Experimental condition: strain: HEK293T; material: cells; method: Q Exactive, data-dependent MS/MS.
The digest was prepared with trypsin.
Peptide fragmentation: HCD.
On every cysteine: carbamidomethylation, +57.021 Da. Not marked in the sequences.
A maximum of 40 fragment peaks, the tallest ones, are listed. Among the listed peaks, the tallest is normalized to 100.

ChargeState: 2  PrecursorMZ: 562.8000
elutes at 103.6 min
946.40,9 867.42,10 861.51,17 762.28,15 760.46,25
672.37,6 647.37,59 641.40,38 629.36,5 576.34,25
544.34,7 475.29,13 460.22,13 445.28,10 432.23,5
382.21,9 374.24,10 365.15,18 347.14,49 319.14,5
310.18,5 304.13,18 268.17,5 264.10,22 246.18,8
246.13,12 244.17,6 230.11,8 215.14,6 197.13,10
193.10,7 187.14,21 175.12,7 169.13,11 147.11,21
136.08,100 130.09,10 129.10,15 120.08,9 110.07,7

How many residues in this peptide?
The peptide has 10 residues.

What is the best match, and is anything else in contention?
(carb)-GYTLATTQVK (confidence 99%)

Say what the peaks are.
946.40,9[n/a] 867.42,10[n/a] 861.51,17[y8] 762.28,15[n/a] 760.46,25[y7]
672.37,6[n/a] 647.37,59[y6] 641.40,38[n/a] 629.36,5[y6-H2O] 576.34,25[y5]
544.34,7[n/a] 475.29,13[y4] 460.22,13[b4-H2O] 445.28,10[n/a] 432.23,5[n/a]
382.21,9[n/a] 374.24,10[y3] 365.15,18[b3] 347.14,49[b3-H2O] 319.14,5[n/a]
310.18,5[n/a] 304.13,18[n/a] 268.17,5[n/a] 264.10,22[b2] 246.18,8[y2]
246.13,12[n/a] 244.17,6[n/a] 230.11,8[int(TQ)] 215.14,6[int(TL)] 197.13,10[int(TL-H2O)]
193.10,7[n/a] 187.14,21[int(TL-CO)] 175.12,7[n/a] 169.13,11[n/a] 147.11,21[y1]
136.08,100[immonium Y] 130.09,10[y1-NH3] 129.10,15[y1-H2O] 120.08,9[n/a] 110.07,7[n/a]

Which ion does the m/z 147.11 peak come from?
m/z 147.11 = y1; the last residue (K), charge 1+.